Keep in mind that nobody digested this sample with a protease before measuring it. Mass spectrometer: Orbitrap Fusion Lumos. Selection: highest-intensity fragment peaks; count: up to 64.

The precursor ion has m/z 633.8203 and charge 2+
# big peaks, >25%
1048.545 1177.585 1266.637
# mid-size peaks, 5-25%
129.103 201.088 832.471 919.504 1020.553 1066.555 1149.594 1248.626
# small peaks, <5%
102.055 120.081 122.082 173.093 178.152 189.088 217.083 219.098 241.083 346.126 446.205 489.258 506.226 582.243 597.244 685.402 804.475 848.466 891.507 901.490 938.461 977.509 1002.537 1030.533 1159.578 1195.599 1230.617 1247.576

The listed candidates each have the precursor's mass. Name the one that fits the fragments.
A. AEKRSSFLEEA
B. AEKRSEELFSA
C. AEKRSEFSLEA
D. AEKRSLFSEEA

Option D: AEKRSLFSEEA.

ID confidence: near certain, 99%
Assignments: 102.055 -> immonium E, 120.081 -> immonium F, 173.093 -> a2, 189.088 -> SE-CO internal, 201.088 -> b2, 217.083 -> SE internal, 219.098 -> y2, 346.126 -> SEE internal, 582.243 -> y5, 685.402 -> b6, 804.475 -> a7, 832.471 -> b7, 891.507 -> a8, 901.490 -> b8-H2O, 919.504 -> b8, 938.461 -> y8, 1020.553 -> a9, 1030.533 -> b9-H2O, 1048.545 -> b9, 1066.555 -> y9, 1149.594 -> a10, 1159.578 -> b10-H2O, 1177.585 -> b10, 1195.599 -> y10, 1266.637 -> p